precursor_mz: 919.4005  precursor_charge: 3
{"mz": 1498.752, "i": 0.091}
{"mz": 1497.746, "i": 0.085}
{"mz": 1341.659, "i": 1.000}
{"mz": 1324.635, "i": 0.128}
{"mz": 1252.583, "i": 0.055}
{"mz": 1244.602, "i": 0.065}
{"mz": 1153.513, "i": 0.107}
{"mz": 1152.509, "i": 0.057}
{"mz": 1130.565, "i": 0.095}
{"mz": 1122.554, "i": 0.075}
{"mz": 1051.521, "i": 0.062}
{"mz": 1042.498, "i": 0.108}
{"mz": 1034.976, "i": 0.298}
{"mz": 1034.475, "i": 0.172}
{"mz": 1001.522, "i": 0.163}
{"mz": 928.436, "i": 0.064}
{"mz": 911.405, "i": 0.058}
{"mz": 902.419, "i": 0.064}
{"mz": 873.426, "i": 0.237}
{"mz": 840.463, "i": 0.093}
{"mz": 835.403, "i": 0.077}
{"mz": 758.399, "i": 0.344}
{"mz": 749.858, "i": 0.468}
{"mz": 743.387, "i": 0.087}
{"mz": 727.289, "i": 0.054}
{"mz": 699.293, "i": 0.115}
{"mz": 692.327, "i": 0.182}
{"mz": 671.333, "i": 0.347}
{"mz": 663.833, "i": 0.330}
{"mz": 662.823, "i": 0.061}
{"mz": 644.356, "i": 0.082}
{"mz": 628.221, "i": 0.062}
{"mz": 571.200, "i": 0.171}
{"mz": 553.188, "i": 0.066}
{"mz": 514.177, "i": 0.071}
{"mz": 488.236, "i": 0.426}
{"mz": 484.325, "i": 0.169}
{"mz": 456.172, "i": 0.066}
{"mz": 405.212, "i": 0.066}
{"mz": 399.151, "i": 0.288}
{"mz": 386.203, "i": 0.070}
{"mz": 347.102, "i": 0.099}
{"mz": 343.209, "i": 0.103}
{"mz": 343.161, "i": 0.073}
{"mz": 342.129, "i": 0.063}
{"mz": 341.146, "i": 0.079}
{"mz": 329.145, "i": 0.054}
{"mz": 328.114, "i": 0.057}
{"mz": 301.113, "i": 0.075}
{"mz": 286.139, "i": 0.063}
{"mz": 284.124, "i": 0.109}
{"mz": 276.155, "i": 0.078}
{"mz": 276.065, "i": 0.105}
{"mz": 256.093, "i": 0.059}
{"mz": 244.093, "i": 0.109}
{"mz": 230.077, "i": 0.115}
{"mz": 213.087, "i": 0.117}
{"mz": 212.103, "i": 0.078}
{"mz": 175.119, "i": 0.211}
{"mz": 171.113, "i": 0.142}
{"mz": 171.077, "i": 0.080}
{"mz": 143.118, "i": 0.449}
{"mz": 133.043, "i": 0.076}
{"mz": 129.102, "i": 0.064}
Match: GIGDAC[+57.0215]DPDADGDGVPNEKDNC[+57.0215]PLVR - very high
Theoretical neutral mass: 2755.1814 Da
Error: -0.6 ppm
Explained intensity: 65%
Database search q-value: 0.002
From protein: Cartilage oligomeric matrix protein (COMP, P49747)
Protein's organism: Homo sapiens
Cleavage: one end was not made by the enzyme
Residues whose order the peaks leave open: G1-I2, G3-D4, A5-D7, P8-D9, A10-D11, G12-D13, G14-V15, P23-V25
Peak annotations: 175.119: y1, 484.325: y4, 644.356: y5, 758.399: y6, 873.426: y7, 1001.522: y8, 1130.565: y9, 1244.602: y10, 1341.659: y11, 671.333: y11(2+), 1497.746: y13, 835.403: y15(2+), 928.436: y17(2+), 1034.475: y19(2+), 171.113: b2, 343.161: b4, 1324.635: y11-NH3, 662.823: y11-NH3(2+), 143.118: a2, 212.103: int PN, 213.087: int DP, 230.077: int DN, 244.093: int NE, 276.065: int C[+57.0215]D, 284.124: int PDA, 286.139: int IGD, 328.114: int DPD, 329.145: int GDGV, 341.146: int PNE, 347.102: int DAC[+57.0215], 399.151: int DPDA, 456.172: int PDADG, 571.200: int PDADGD, 133.043: Imm-C(cam), 1034.976: y19(2+) 13C, 1498.752: y13 13C

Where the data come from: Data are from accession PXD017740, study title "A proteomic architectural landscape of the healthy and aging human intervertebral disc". Source organism: Homo sapiens. Experimental condition: material: intervertebral disc; extract: 4M guanidine hydrochloride extract, tryptic peptides; fraction: high pH reversed-phase fraction 2. Proteolytic enzyme: trypsin. Precursors were fragmented using HCD; instrument: Orbitrap Fusion Lumos.